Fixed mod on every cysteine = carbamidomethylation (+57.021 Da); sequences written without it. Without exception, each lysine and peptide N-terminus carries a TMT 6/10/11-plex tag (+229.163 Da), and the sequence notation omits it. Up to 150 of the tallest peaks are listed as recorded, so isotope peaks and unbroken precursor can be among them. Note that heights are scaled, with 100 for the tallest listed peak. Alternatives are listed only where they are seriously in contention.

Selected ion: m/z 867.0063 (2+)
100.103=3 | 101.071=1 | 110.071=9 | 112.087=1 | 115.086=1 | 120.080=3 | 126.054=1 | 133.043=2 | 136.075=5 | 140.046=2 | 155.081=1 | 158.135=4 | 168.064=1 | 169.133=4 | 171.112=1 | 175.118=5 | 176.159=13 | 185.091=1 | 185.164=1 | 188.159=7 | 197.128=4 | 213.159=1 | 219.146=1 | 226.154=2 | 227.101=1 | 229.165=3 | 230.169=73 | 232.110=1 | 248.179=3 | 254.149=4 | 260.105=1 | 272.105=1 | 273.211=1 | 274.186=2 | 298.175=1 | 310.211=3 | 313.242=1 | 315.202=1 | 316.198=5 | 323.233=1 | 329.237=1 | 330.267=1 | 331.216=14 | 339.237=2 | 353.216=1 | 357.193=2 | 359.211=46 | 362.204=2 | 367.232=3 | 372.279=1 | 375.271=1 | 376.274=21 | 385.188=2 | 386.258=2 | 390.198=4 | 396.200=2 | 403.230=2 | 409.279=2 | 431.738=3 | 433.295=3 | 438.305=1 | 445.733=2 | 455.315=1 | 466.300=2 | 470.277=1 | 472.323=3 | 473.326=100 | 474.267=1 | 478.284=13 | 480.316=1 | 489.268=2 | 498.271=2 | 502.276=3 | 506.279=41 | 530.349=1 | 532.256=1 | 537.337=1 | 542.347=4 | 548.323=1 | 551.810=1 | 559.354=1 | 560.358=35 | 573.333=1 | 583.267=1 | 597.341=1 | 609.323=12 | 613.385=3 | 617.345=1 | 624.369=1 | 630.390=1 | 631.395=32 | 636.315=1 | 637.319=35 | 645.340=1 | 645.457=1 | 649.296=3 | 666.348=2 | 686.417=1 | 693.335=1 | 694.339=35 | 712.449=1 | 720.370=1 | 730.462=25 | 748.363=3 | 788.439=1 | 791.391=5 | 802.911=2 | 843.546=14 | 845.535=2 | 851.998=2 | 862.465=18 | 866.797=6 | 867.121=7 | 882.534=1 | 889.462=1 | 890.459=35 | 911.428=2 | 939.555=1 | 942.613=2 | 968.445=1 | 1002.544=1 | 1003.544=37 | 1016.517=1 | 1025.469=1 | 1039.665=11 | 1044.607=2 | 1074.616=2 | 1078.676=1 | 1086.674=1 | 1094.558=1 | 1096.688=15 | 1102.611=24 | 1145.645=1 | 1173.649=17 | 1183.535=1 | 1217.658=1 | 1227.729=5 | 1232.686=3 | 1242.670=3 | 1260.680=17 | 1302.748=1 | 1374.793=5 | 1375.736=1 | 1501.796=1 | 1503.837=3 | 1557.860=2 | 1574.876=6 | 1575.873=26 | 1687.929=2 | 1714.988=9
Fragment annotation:
y2: 473.326
intact tag: 230.169
b1: 359.211
b2: 506.279
b7: 1003.544
b3: 637.319
b4: 694.339
b6: 890.459
y3: 560.358
y4: 631.395
y5: 730.462
b8: 1102.611
y1: 376.274
a6: 862.465
b9: 1173.649
b10: 1260.680
y9: 1096.688
a1: 331.216
y6: 843.546
a2: 478.284
a3: 609.323
y8: 1039.665
y10: 1227.729
b5: 791.391
y11: 1374.793
internal GPV: 254.149
internal PV-CO: 169.133
internal PV: 197.128
y3-H2O: 542.347
b10-H2O: 1242.670
imm. F: 120.080
internal PVI: 310.211
a10: 1232.686
internal GPVI: 367.232
y4-H2O: 613.385
y7: 942.613
a8: 1074.616
a4: 666.348
internal MGPV: 385.188
internal PVIV: 409.279
internal GP: 155.081
internal VI: 213.159
y9-H2O: 1078.676
internal VI-CO: 185.164
internal PVIVA: 480.316
y2-H2O: 455.315
internal VA: 171.112
internal SP: 185.091
y5-H2O: 712.449
Best hit: EFMGPVIVASPK, probability 0.99
Formula: C75[13C]8H135N15[15N]2O20S | Intensity explained: 76% | Species: Nematostella vectensis | Precursor neutral mass: 1731.998 Da | Order not fixed by the main ion series: none

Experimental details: The origin of the sample is Nematostella vectensis. Experimental condition: material: decellularized mesoglea (extracellular matrix). Proteins were subjected to digestion with trypsin. For these measurements the instrument was Q Exactive.